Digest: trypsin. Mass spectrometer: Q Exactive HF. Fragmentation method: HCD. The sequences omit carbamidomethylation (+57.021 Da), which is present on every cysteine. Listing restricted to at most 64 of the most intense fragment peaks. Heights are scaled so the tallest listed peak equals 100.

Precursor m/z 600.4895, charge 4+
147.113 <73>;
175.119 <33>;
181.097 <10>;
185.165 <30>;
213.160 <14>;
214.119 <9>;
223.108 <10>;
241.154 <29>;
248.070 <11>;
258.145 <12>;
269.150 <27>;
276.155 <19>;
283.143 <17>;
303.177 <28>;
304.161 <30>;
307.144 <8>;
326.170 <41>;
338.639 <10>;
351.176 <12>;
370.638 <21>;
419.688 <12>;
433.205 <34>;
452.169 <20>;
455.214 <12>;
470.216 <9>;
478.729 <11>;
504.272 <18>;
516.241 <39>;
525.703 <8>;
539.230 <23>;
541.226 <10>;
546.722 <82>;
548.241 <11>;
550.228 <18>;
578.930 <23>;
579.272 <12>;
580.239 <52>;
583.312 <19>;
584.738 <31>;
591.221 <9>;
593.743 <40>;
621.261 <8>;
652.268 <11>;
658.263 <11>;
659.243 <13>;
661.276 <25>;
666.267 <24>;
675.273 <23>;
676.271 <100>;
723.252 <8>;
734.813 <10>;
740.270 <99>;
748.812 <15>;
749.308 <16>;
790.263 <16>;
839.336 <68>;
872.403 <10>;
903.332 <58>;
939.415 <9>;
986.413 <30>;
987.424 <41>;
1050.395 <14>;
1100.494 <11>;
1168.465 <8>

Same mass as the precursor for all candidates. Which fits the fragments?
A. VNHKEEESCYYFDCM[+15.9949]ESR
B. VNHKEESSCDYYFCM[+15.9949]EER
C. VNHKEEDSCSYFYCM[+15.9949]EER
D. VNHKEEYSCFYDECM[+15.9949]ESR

C

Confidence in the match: high, 99%
Assigned peaks:
175.119 y1
214.119 b2
304.161 y2
338.639 y5-CH4SO 2+
351.176 b3
370.638 y5 2+
433.205 y3
452.169 y6 2+
470.216 b8 2+
516.241 y4-CH4SO
525.703 y7 2+
541.226 b9-H2O 2+
550.228 b9 2+
580.239 y4
584.738 b10-H2O 2+
593.743 b10 2+
666.267 b11-H2O 2+
675.273 b11 2+
676.271 y5-CH4SO
740.270 y5
748.812 b12 2+
749.308 b12 2+ isotope
839.336 y6-CH4SO
903.332 y6
939.415 b8
1050.395 y7
1168.465 b10-H2O